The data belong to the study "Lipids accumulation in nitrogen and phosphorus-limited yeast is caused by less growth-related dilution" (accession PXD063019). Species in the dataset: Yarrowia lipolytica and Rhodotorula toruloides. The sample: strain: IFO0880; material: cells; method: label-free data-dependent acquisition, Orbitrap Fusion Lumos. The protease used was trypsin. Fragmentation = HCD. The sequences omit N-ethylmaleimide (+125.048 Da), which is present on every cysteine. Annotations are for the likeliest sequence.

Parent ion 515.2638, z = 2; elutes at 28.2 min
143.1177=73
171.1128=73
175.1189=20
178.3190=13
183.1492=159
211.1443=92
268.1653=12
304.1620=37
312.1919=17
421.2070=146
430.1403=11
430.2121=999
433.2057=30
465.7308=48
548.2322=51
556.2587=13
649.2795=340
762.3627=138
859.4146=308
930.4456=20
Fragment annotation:
175.1189  y1
304.1620  y2
433.2057  y3
548.2322  y4
649.2795  y5
762.3627  y6
859.4146  y7
430.2121  y7++
930.4456  y8
465.7308  y8++
171.1128  b2
268.1653  b3
421.2070  y7-H2O++
143.1177  a2
183.1492  int PL-CO
211.1443  int PL
312.1919  int PLT
556.2587  int PLTDE
Interpretation: VAPLTDEER (near certain)
Modifications: none
Monoisotopic mass: 1028.5138 Da
Explained intensity: 99%
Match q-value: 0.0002